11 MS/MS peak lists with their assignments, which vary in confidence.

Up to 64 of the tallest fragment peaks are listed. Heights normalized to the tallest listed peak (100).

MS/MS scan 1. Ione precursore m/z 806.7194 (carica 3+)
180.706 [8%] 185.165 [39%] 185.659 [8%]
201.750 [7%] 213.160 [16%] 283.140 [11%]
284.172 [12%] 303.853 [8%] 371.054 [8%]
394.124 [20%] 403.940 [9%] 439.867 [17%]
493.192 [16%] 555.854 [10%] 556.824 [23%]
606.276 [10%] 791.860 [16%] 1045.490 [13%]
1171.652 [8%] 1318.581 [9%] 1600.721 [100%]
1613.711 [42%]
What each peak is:
y2 +HK	284.172
y8	1045.490
y11 +GTD	1318.581
y14 +PGQ	1600.721
b2 +LV	213.160
b5 +DDY	606.276
y14-H2O++	791.860
a2	185.165
PGQ internal	283.140
DDY internal	394.124
VDDY internal	493.192
Rank 1: LVDDYVIPGQGTDSEVLW[Dioxidation]DHK
Certainty: very low

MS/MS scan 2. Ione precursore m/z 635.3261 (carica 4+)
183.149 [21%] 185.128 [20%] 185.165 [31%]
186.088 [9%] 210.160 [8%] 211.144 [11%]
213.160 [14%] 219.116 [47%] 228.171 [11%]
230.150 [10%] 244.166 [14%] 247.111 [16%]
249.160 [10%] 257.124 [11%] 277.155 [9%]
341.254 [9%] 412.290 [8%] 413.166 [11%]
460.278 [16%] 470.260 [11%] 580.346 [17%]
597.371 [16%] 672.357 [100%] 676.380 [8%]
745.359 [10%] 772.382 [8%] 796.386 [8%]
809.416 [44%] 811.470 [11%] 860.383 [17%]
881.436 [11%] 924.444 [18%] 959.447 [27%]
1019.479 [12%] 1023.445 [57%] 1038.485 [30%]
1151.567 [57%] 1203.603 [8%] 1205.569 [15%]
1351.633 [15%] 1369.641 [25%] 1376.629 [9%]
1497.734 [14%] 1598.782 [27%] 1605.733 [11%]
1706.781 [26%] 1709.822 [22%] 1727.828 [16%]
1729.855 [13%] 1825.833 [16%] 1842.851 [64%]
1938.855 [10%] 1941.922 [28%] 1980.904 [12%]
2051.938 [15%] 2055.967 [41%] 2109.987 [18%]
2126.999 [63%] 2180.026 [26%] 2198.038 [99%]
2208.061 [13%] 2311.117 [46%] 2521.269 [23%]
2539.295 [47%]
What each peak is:
y4	460.278
y6 +PD	672.357
y7 +H	809.416
y8 +D	924.444
y9 +N	1038.485
y10 +I	1151.567
y11 +W[Dioxidation]	1369.641
y12 +K	1497.734
y13 +T	1598.782
y14 +E	1727.828
y15 +D	1842.851
y16 +V	1941.922
y17 +N	2055.967
y18 +A	2126.999
y19 +A	2198.038
y20 +I	2311.117
b2 +KV	228.171
b3 +I	341.254
b4 +A	412.290
b6 +AN	597.371
b8 +VD	811.470
b19	2208.061
y11-H2O	1351.633
y14-H2O	1709.822
y15-NH3	1825.833
y17-H2O++	1019.479
y18-NH3	2109.987
y19-H2O	2180.026
b2-H2O	210.160
b2-NH3	211.144
b6-NH3	580.346
IA internal	185.128
VI-CO internal	185.165
AN internal	186.088
VI internal	213.160
TK internal	230.150
AAN internal	257.124
PDEA internal	413.166
Rank 1: KVIAANVDETKW[Dioxidation]INDHPDEALK
Certainty: high
PTMs: dioxidation on W12; Calculated mass: 2537.2762 Da; Explained intensity: 68%

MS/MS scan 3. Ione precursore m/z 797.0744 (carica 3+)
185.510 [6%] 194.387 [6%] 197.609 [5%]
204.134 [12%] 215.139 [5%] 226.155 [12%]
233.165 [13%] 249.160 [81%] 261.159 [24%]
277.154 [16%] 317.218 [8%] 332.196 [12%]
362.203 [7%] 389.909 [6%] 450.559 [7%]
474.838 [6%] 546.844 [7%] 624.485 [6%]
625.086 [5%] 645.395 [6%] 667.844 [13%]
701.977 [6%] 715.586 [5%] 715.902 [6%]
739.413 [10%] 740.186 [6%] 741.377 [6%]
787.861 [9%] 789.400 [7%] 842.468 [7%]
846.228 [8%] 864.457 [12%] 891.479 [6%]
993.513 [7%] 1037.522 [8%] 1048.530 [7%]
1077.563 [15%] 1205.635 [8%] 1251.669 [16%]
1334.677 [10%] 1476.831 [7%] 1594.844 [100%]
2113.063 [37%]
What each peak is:
y2 +GK	204.134
y3 +L	317.218
y6 +NTL	645.395
y11	1251.669
y13 +PK	1476.831
y16++ +GFT	891.479
y19 +ESD	2113.063
b2 +YI	277.154
y19-NH3++	1048.530
a2	249.160
Rank 1: YIESDGFTPKPAFW[Trp->Kynurenin]TNTLLGK
Certainty: very low

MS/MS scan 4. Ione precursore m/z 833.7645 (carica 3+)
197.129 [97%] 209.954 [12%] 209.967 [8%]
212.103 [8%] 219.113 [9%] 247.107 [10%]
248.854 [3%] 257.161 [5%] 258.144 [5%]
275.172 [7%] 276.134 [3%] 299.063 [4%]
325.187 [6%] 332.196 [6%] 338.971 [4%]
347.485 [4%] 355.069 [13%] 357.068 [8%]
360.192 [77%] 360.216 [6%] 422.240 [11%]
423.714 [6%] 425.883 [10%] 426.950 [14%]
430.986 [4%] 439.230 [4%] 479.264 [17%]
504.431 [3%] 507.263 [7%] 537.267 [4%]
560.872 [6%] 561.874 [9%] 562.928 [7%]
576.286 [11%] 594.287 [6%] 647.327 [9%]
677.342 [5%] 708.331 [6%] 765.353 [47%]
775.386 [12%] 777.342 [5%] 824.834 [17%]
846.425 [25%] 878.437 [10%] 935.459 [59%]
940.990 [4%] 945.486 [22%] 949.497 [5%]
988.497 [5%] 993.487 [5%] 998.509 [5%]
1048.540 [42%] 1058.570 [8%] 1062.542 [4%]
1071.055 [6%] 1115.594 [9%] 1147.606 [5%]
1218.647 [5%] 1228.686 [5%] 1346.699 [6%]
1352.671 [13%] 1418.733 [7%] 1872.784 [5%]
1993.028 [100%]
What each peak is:
y2 +QK	275.172
y3 +F	422.240
y4 +D	537.267
y5 +G	594.287
y6 +N	708.331
y7 +G	765.353
y8 +L	878.437
y9 +G	935.459
y10 +I	1048.540
y11 +V	1147.606
y12 +A	1218.647
y13 +Q	1346.699
y19	1993.028
b2 +[Delta:H(2)C(2)]-IG	197.129
b3 +Y	360.192
b4 +F	507.263
b8	945.486
b12	1352.671
y2-H2O	257.161
y2-NH3	258.144
y19-NH3++	988.497
a3	332.196
a4	479.264
PN internal	212.103
FQ internal	276.134
PNI internal	325.187
PNIN internal	439.230
PNINH internal	576.286
PNINHA internal	647.327
Rank 1: [Delta:H(2)C(2)]-IGYFPNINHAQAVIGLGNGDFQK
Certainty: high
PTMs: an acetaldehyde adduct on the N-terminus; Calculated mass: 2498.2706 Da; Explained intensity: 70%

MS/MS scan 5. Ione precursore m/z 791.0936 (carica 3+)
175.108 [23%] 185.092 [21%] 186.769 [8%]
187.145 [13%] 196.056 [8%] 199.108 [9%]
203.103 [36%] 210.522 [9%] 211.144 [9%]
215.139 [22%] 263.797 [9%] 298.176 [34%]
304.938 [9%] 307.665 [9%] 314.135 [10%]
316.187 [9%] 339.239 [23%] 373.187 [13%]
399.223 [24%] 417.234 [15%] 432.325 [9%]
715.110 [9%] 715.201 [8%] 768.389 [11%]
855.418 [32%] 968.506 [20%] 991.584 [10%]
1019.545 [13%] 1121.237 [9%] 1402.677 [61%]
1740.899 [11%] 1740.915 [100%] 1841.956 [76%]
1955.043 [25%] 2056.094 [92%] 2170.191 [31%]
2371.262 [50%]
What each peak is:
y3++ +TTK	175.108
y8	768.389
y9 +S	855.418
y10 +L	968.506
y14	1402.677
y17 +PLK	1740.915
y18 +T	1841.956
y19 +L	1955.043
y20 +T	2056.094
b2 +TT	203.103
b3 +L	316.187
b4 +T	417.234
y20-H2O++	1019.545
b2-H2O	185.092
b3-H2O	298.176
b4-H2O	399.223
precursor	2371.262
TL-CO internal	187.145
TP internal	199.108
PL internal	211.144
TL internal	215.139
PLK internal	339.239
Rank 1: TTLTLTPLKPTDVLSSAFGGTTK with a sodium ion in place of a proton (+21.982 Da) (unlocalised)
Certainty: low

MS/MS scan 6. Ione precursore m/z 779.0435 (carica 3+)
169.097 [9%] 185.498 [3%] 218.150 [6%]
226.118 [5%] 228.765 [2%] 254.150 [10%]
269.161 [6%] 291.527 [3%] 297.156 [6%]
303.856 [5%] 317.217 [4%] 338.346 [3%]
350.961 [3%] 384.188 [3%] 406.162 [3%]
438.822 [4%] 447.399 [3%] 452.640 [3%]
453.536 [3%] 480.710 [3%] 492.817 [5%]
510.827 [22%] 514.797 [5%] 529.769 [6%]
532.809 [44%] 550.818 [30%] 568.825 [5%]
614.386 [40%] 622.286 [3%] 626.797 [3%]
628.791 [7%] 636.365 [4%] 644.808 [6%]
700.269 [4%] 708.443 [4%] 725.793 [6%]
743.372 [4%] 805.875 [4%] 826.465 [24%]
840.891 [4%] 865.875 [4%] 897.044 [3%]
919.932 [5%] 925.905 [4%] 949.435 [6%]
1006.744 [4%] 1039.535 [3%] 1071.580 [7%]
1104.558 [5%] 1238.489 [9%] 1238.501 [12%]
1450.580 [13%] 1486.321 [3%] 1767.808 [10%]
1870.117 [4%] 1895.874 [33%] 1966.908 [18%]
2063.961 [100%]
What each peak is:
y2 +AK	218.150
y3 +V	317.217
y6 +PLS	614.386
y8 +PD	826.465
y16++	840.891
y17 +S	1767.808
y18++ +A	919.932
y19 +G	1895.874
y20 +A	1966.908
y21 +P	2063.961
b3-H2O	254.150
PA internal	169.097
PAG internal	226.118
PAGA internal	297.156
PAGAS internal	384.188
Rank 1: ASIPAGASAQGNPSYDPDPLSVAK plus a sodium ion in place of a proton (+21.982 Da), site not determined
Certainty: low

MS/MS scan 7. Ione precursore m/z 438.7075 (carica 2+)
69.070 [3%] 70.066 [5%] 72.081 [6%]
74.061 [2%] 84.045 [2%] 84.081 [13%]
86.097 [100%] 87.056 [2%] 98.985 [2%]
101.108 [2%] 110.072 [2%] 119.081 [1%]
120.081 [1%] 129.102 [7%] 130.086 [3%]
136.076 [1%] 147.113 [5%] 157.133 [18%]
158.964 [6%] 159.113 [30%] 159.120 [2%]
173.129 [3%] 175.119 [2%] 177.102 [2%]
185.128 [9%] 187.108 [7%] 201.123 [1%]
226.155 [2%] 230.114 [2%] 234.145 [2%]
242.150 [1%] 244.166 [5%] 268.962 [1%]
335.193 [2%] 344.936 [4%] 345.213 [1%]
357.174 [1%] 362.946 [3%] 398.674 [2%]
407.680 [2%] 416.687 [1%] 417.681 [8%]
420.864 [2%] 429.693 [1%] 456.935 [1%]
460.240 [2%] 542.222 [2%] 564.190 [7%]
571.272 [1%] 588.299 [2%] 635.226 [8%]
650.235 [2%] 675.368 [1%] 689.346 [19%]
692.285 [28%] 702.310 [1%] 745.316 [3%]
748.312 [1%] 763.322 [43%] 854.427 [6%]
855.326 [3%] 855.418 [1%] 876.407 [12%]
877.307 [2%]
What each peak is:
y1 +K	147.113
y2 +S	234.145
y3 +T	335.193
y6 +GYD[Cation:Na]	692.285
y7 +A	763.322
b2 +IA	185.128
b3 +G	242.150
b5 +YD[Cation:Na]	542.222
y1-H2O	129.102
y1-NH3	130.086
y7-H2O	745.316
a2	157.133
precursor	876.407
immonium T	74.061
immonium K-NH3	84.081
immonium L/I	86.097
immonium K	101.108
immonium Y	136.076
Rank 1: IAGYDTSK with a sodium ion in place of a proton (+21.982 Da) (unlocalised)
Certainty: high

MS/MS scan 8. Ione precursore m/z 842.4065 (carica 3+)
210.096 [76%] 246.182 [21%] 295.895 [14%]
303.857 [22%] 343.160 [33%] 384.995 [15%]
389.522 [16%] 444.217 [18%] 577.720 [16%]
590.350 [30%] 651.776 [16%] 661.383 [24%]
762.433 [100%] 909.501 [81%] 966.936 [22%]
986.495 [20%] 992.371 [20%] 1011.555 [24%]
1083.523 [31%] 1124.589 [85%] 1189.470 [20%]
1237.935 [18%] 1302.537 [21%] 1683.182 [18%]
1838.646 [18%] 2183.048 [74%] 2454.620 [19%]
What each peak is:
y2 +VK	246.182
y6	590.350
y7 +A	661.383
y8 +T	762.433
y9 +F	909.501
y11 +NT	1124.589
y21	2183.048
b3 +IND	343.160
b11	1189.470
y21-NH3++	1083.523
Rank 1: INDPDANNDPTLVNTFTASSAVVK with a sodium ion in place of a proton (+21.982 Da); the site is not settled
Certainty: low

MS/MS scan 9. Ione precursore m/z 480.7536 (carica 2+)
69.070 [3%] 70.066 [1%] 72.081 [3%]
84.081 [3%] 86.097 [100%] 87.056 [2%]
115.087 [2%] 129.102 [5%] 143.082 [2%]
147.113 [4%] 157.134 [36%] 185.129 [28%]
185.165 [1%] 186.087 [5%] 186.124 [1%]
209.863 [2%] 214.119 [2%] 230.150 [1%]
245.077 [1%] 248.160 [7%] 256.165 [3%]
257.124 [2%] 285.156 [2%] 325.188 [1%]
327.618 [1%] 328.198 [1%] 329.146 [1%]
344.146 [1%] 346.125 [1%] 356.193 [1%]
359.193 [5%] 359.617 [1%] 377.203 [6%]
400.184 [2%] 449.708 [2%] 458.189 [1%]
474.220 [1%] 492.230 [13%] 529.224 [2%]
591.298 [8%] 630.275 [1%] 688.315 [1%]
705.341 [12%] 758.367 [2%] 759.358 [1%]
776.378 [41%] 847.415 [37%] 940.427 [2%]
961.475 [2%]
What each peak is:
y1 +K	147.113
y2 +T	248.160
y3 +E	377.203
y4 +D	492.230
y5 +V	591.298
y6 +N	705.341
y7 +A	776.378
y8 +A	847.415
b2 +IA	185.129
b3 +A	256.165
y1-H2O	129.102
y2-H2O	230.150
y3-H2O	359.193
y4-H2O	474.220
y6-NH3	688.315
y7-H2O	758.367
y7-NH3	759.358
a2	157.134
AA-CO internal	115.087
AA internal	143.082
AN internal	186.087
NV-CO internal	186.124
NV internal	214.119
DE internal	245.077
AAN internal	257.124
ANV internal	285.156
NVD internal	329.146
VDE internal	344.146
DET internal	346.125
AANV internal	356.193
ANVD internal	400.184
NVDE internal	458.189
immonium V	72.081
immonium K-NH3	84.081
immonium L/I	86.097
immonium N	87.056
Rank 1: IAANVDETK
Certainty: very high
PTMs: none; Calculated mass: 959.4924 Da; Explained intensity: 94%; Termini: one end was not made by the enzyme

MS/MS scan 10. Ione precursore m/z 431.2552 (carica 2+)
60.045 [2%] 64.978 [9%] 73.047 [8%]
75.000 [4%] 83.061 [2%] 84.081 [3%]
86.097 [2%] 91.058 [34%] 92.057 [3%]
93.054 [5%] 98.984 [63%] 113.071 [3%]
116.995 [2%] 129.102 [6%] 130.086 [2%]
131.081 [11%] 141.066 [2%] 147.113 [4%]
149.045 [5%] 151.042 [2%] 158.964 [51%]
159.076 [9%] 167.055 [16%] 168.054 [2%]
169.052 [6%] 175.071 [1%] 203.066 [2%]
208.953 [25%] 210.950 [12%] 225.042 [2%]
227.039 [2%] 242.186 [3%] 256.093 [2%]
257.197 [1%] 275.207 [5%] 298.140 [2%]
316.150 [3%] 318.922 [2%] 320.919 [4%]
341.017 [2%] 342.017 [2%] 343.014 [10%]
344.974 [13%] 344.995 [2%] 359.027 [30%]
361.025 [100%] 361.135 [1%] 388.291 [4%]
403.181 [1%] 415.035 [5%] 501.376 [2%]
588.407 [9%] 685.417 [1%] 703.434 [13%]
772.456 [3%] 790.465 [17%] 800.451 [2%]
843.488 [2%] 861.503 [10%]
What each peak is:
y1 +K	147.113
y2 +K	275.207
y3 +I	388.291
y4 +I	501.376
y5 +S	588.407
y6 +N[Deamidated]	703.434
y7 +S	790.465
b2 +AS	159.076
b4 +N[Deamidated]S	361.135
y1-H2O	129.102
y1-NH3	130.086
y2-H2O	257.197
y6-H2O	685.417
y7-H2O	772.456
b2-H2O	141.066
b3-H2O	256.093
a2	131.081
precursor	861.503
immonium S	60.045
immonium K-NH3	84.081
immonium L/I	86.097
Rank 1: ASN[Deamidated]SIIKK
Certainty: very high
PTMs: deamidation on N3; Calculated mass: 860.4967 Da; Explained intensity: 20%

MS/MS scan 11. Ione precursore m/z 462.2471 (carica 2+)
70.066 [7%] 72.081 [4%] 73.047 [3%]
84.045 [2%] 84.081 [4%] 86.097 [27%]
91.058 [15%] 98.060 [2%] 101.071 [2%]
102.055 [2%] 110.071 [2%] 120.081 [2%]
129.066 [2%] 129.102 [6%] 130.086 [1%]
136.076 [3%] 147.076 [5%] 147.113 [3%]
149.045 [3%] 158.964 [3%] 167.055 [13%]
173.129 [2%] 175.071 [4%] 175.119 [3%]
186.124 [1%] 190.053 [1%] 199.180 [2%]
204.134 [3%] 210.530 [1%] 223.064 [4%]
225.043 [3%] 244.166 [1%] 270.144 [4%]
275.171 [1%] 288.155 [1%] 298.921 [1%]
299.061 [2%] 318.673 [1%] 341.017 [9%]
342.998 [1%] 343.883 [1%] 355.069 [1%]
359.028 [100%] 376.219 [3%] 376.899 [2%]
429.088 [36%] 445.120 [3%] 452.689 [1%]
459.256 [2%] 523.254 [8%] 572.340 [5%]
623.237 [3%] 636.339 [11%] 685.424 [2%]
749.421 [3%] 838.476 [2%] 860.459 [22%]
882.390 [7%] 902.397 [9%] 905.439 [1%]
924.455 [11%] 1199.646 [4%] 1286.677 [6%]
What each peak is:
y1 +K	147.113
y2 +G	204.134
y3 +A	275.171
y4 +T	376.219
y5 +M[Oxidation]	523.254
y6 +I	636.339
y6++	318.673
y7 +I	749.421
b2 +SS	175.071
b3 +I	288.155
y1-H2O	129.102
y1-NH3	130.086
y2-H2O	186.124
y5-CH4SO	459.256
y6-CH4SO	572.340
y7-CH4SO	685.424
b3-H2O	270.144
a2	147.076
immonium K-NH3	84.081
immonium L/I	86.097
Rank 1: SSIIM[Oxidation]TAGK
Certainty: very high
PTMs: oxidation on M5; Calculated mass: 922.4794 Da; Explained intensity: 24%; Termini: one end was not made by the enzyme

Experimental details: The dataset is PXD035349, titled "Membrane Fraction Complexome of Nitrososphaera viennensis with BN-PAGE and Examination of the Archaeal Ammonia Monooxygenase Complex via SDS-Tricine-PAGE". In terms of species, the sample is from Nitrososphaera viennensis EN76. The study characterises the membrane protein complexes of the ammonia-oxidizing archaeon Nitrososphaera viennensis to determine the subunit composition of the ammonia monooxygenase (AMO) complex. Membrane proteins from bioreactor-grown cells were separated by blue native PAGE, and gel bands were analysed by proteomics. The main AMO band was further resolved by SDS-Tricine-PAGE, and an AmoC band was digested with trypsin, chymotrypsin or GluC to distinguish AmoC homologs. Protease: trypsin. What were the spectra measured on? Q Exactive HF. Multiply charged fragments may be listed at their singly charged m/z, since the data were charge-deconvoluted.